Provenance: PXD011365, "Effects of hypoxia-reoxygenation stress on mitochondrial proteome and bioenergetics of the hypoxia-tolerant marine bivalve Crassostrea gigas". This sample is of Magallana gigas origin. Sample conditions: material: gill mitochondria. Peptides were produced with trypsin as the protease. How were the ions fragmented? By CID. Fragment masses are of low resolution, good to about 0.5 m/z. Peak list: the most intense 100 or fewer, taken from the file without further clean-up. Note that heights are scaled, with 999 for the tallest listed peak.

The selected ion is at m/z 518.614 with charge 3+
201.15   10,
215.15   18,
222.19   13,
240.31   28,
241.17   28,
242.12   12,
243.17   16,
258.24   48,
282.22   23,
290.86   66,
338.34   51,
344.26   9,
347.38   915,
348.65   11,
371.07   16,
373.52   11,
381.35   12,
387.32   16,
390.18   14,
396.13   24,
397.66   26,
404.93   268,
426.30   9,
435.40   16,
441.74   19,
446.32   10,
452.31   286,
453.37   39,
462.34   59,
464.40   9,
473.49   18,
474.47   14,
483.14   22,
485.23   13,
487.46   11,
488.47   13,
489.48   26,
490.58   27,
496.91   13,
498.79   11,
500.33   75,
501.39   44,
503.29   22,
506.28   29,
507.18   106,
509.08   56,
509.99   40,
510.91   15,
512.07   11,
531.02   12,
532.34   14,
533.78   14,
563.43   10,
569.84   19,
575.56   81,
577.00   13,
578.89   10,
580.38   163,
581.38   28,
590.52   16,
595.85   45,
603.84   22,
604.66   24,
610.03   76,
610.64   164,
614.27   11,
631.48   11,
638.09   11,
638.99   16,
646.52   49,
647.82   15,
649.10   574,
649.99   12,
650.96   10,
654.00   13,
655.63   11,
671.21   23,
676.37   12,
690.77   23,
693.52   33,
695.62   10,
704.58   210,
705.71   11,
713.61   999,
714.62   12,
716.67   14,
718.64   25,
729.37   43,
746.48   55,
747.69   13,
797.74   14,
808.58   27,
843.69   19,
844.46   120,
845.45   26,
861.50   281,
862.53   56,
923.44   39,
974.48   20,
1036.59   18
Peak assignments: b2 = 258.24 | y4(2+) = 290.86 | y2 = 338.34 | y5(2+) = 347.38 | y6(2+) = 404.93 | y3 = 452.31 | y7(2+) = 462.34 | b4-18 = 500.33 | y9(2+) = 575.56 | y4 = 580.38 | y4 13C = 581.38 | y10(2+) = 649.10 | y5 = 693.52 | y11-18(2+) = 704.58 | y11(2+) = 713.61 | b6 = 746.48 | y6 = 808.58 | b7-17 = 844.46 | b7-17 13C = 845.45 | b7 = 861.50 | b7 13C = 862.53 | y7 = 923.44
Candidates:
* KEFLLDDIKNYR (confidence 99%)
Mods: none
Calculated monoisotopic mass: 1552.8249 Da
Share of listed intensity explained: 72%